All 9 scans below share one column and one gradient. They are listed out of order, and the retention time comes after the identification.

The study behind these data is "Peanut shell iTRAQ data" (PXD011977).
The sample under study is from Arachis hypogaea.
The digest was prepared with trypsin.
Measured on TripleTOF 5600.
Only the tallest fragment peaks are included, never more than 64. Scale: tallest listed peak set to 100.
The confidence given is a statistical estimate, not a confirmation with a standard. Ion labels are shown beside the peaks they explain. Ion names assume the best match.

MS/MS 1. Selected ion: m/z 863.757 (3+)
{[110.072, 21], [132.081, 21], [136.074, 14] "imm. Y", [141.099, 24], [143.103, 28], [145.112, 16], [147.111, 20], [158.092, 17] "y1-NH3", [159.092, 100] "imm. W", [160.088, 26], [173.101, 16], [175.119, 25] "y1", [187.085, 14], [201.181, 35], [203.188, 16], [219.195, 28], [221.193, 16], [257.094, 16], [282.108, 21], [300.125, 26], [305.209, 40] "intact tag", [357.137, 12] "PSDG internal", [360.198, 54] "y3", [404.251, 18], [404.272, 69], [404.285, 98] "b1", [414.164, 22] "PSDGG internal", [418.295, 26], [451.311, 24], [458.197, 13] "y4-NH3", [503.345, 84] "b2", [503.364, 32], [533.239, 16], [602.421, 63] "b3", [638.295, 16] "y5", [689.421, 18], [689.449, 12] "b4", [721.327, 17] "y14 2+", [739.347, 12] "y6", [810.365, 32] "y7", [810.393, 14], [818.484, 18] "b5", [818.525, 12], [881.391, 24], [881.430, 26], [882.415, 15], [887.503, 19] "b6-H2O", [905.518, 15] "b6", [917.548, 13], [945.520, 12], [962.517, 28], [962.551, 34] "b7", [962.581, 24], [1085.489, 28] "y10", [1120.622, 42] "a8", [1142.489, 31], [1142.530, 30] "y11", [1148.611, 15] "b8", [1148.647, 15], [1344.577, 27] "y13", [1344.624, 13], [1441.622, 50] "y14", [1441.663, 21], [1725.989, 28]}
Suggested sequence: [iTRAQ8plex]-VVVSESGWPSDGGFAATYDNAR (confident, 99%)
tR = 32.5 min

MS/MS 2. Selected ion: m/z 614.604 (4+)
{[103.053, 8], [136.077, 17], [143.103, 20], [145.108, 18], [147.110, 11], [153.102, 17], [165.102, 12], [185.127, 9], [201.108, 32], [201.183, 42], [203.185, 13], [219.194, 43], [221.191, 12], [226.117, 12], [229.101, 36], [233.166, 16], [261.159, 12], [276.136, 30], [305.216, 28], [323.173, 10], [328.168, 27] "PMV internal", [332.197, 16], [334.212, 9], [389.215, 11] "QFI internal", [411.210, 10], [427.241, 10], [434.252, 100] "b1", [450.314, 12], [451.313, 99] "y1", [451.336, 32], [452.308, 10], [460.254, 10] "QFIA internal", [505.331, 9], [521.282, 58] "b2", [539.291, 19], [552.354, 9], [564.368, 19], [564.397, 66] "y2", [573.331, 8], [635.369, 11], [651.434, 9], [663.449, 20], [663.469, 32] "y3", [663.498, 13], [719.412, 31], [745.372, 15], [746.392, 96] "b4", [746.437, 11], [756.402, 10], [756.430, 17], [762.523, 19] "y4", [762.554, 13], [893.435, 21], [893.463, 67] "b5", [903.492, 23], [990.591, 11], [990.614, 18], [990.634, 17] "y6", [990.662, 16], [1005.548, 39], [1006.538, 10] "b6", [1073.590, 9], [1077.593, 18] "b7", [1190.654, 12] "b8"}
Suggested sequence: [iTRAQ8plex]-ESPQFIALFQPMVVLK[iTRAQ8plex] (confident, 99%)
tR = 55.3 min

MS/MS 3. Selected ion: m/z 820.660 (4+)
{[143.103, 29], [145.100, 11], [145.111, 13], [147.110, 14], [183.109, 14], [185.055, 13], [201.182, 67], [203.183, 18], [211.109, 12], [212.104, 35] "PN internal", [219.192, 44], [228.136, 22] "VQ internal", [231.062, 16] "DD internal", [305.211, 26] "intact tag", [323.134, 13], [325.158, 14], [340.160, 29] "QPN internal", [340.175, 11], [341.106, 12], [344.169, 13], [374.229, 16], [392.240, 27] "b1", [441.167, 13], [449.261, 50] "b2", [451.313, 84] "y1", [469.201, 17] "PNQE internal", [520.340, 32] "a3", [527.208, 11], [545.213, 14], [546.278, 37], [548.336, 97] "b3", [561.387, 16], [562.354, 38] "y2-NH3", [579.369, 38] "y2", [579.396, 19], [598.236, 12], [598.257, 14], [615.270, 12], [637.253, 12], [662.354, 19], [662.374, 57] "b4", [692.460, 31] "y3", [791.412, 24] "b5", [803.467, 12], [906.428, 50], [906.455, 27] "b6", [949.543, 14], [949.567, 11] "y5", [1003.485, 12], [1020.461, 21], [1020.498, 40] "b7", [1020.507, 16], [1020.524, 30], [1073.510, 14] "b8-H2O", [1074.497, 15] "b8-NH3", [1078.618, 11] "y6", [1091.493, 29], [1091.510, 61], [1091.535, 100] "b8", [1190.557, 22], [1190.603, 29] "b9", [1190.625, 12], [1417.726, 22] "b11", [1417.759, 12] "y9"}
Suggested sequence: [iTRAQ8plex]-SGVNEDNAVQVDDSQPNQEEQLQK[iTRAQ8plex] (confident, 99%)
tR = 12.0 min

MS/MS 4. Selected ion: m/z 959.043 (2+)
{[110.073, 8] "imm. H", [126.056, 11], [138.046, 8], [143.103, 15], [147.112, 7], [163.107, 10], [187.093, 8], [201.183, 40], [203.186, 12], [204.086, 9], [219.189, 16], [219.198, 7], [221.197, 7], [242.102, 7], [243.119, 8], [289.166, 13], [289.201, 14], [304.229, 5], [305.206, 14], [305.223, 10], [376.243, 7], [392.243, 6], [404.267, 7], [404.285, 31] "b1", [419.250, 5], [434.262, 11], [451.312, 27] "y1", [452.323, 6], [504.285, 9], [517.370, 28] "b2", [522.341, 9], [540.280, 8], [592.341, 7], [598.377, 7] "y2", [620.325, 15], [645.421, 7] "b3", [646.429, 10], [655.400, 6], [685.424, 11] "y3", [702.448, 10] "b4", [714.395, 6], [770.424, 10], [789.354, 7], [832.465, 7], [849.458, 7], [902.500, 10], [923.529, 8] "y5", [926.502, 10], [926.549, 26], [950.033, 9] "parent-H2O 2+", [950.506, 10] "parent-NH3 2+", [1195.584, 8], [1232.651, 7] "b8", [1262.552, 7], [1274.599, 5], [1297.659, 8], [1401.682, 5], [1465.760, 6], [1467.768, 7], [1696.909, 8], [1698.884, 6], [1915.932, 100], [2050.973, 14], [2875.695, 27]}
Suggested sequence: [iTRAQ8plex]-VIQGYETHSFK[iTRAQ8plex] (confident, 99%)
tR = 15.3 min

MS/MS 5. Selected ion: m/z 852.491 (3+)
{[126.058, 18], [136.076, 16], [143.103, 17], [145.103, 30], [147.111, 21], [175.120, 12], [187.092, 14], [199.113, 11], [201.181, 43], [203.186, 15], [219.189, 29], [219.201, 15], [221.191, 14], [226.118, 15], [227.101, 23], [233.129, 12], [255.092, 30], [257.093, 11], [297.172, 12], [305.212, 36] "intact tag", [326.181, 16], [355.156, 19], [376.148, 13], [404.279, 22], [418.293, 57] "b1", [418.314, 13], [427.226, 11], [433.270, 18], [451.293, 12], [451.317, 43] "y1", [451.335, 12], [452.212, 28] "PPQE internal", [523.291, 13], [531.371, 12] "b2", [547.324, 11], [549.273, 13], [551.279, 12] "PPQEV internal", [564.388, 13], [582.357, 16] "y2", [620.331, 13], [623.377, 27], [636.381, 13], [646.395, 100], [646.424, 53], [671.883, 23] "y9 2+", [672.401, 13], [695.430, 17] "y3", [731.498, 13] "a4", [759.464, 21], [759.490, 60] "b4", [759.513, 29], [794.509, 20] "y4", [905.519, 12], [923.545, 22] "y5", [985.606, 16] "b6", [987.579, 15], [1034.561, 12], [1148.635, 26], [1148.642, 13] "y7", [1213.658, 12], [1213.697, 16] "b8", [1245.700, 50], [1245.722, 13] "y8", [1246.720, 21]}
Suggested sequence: [iTRAQ8plex]-LIDIPEVEPPPQEVLMK[iTRAQ8plex] (confident, 99%)
tR = 43.9 min

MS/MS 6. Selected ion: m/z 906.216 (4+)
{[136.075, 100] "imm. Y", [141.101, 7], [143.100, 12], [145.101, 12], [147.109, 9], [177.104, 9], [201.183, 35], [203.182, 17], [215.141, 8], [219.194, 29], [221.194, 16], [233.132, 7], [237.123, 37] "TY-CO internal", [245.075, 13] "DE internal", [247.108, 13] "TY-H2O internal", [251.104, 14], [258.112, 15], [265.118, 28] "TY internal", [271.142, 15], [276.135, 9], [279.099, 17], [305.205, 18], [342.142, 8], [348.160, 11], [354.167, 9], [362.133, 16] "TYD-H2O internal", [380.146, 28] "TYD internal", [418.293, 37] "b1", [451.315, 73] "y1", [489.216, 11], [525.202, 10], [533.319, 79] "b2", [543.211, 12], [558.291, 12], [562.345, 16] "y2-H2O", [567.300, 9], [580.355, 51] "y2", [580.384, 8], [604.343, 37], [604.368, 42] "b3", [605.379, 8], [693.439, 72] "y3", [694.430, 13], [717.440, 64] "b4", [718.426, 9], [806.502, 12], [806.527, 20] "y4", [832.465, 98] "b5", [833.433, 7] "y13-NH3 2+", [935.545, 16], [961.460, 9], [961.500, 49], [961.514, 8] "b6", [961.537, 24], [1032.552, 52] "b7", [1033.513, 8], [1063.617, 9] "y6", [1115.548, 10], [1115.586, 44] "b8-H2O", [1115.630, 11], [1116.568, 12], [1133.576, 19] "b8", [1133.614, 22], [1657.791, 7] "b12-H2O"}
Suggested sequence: [iTRAQ8plex]-IDAIDEATYTYDYTISGGTGFQEILEK[iTRAQ8plex] (confident, 99%)
tR = 55.1 min

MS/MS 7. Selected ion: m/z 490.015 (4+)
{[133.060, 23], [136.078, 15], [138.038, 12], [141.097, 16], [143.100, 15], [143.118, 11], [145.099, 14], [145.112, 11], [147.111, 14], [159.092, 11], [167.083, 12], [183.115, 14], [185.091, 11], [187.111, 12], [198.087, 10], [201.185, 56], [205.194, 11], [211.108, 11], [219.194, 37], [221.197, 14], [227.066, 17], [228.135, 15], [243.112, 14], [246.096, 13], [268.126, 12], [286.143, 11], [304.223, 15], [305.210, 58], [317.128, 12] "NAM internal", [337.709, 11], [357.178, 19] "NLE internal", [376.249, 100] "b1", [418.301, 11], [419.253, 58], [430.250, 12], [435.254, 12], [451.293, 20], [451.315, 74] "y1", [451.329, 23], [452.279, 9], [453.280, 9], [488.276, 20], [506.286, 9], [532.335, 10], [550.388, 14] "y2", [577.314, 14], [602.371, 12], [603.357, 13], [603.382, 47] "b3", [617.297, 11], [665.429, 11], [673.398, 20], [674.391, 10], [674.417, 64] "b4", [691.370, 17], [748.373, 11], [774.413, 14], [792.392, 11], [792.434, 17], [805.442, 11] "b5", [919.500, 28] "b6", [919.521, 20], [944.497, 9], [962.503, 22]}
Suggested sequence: [iTRAQ8plex]-ALNAMNLEMDVK[iTRAQ8plex] (confident, 99%)
tR = 29.8 min

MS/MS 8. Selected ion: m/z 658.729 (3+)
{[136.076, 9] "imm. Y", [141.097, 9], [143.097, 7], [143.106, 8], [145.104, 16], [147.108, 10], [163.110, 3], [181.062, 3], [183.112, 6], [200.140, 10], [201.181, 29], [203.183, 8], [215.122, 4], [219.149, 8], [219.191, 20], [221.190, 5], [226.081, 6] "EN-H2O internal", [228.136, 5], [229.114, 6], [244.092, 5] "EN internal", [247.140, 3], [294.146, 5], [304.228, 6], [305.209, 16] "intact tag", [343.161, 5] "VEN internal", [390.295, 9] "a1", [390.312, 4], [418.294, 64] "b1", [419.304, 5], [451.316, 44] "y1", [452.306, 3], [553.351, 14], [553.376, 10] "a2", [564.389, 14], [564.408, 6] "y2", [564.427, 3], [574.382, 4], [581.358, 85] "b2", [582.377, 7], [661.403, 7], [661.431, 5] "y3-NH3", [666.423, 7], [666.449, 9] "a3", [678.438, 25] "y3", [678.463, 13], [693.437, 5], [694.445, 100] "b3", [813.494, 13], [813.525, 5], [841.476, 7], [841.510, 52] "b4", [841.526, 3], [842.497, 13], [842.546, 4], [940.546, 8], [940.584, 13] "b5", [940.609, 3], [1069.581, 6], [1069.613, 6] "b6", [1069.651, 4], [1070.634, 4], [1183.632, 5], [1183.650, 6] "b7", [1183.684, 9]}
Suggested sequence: [iTRAQ8plex]-LYLFVENINLK[iTRAQ8plex] (confident, 99%)
tR = 55.9 min

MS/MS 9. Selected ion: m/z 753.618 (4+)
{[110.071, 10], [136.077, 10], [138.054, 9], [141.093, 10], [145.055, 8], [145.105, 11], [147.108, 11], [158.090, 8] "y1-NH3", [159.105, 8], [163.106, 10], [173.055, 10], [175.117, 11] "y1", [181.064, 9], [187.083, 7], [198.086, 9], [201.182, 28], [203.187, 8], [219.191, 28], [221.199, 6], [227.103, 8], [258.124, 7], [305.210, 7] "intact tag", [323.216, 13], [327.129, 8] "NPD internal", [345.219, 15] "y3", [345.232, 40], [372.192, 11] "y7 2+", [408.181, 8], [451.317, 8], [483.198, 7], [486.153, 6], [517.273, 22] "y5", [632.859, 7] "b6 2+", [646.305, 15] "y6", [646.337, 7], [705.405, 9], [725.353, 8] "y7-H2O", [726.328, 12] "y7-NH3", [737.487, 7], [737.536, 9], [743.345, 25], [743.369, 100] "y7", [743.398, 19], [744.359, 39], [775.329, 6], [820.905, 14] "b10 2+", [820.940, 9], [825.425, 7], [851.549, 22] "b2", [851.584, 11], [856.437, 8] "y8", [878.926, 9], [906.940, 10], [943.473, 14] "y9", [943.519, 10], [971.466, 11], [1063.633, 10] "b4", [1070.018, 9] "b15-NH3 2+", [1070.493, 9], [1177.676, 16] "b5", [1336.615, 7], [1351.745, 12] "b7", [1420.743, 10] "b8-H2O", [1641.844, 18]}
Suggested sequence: [iTRAQ8plex]-K[iTRAQ8plex]NPDNSSSSDNGEQSIPEGDGIR (confident, 99%)
tR = 8.0 min